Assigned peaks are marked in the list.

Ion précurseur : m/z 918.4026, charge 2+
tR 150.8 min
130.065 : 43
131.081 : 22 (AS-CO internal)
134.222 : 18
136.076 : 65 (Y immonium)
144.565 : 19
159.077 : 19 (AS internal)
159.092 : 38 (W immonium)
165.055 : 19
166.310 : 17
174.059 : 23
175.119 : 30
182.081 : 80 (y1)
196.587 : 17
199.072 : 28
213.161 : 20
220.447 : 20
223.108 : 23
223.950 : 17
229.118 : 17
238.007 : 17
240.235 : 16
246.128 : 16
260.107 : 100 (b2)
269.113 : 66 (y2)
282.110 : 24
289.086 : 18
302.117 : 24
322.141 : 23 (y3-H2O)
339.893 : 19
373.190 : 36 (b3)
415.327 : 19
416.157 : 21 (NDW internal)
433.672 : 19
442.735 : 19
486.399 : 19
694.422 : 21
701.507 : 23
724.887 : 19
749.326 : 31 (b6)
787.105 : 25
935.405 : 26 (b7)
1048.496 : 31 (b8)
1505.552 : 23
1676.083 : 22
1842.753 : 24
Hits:
- VC[Carbamidomethyl]IFNDWLESTMASY: almost certain, 99%
Modifications: carbamidomethylation on C2; Molecular formula: C82H118N18O26S2; Theoretical neutral mass: 1834.7906 Da; Error: +0.0 ppm; Bonds covered: 7 of 14; Precursor neutral mass: 1834.791 Da

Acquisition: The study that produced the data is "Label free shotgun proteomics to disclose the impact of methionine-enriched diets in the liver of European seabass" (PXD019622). Sample organism: Dicentrarchus labrax. Sample conditions: material: liver; time: 85 days of feeding. Proteolytic enzyme: trypsin. Instrument used: Q Exactive.